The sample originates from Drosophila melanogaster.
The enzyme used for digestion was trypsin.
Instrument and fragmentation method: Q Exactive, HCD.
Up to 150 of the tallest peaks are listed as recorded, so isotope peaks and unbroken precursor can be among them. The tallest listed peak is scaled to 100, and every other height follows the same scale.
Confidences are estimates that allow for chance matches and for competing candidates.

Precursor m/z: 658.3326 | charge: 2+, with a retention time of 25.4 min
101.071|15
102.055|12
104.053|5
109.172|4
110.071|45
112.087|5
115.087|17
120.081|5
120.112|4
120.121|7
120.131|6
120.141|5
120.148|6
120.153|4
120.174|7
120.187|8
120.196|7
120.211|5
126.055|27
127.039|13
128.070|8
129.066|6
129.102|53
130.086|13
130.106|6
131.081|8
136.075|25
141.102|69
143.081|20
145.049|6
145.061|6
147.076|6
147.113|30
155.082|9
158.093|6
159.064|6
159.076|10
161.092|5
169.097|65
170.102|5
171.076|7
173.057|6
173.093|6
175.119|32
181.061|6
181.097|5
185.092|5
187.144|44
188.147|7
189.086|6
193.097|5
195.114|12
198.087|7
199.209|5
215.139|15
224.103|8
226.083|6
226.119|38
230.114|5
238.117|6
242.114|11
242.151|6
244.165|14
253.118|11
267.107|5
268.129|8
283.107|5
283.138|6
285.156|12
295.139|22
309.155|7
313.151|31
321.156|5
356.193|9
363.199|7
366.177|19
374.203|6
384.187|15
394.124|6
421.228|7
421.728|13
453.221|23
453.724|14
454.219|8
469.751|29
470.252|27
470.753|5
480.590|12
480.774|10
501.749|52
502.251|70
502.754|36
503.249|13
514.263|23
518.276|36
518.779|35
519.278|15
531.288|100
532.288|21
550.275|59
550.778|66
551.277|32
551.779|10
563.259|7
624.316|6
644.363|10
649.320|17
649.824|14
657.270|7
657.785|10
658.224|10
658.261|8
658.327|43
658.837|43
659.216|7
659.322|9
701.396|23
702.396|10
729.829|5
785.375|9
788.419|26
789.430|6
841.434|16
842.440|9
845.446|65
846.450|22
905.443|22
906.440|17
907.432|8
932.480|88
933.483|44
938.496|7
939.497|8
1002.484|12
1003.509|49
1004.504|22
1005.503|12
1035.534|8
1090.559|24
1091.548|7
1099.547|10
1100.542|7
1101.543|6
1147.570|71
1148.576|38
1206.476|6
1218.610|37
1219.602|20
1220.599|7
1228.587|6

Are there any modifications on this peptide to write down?
Modifications to report: none.

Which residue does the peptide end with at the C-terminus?
R (arginine).

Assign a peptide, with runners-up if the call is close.
1. PAGSASGSGIPASTR (0.99)

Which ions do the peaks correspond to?
int AG-CO (101.071) | imm R-NH3 (112.087) | int AG (129.066) | int SA-CO (131.081) | a(2) (141.102) | int GS (145.061) | y(1)-NH3 (158.093) | int SA (159.076) | int ST-CO (161.092) | b(2) (169.097) | b(2) isotope (170.102) | int ST-H2O (171.076) | y(1) (175.119) | int ST (189.086) | b(3) (226.119) | a(4) (285.156) | b(4)-H2O (295.139) | b(4) (313.151) | a(5) (356.193) | y(3) (363.199) | b(5)-H2O (366.177) | b(5) (384.187) | y(5)-NH3 (514.263) | y(5) (531.288) | y(5) isotope (532.288) | y(7) (701.396) | y(7) isotope (702.396) | b(10) (785.375) | y(8) (788.419) | y(9) (845.446) | y(9) isotope (846.450) | y(10) (932.480) | y(10) isotope (933.483) | y(11) (1003.509) | y(11) isotope (1004.504) | y(11) 2nd isotope (1005.503) | y(13) (1147.570) | y(13) isotope (1148.576) | y(14) (1218.610)

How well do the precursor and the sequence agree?
The computed m/z is 658.3337; the error is therefore -1.6 ppm.

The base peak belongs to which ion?
The peak at m/z 531.288 is assigned to y(5), which represents the last 5 residues (PASTR), charge 1+.

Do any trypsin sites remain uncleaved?
Count: 0.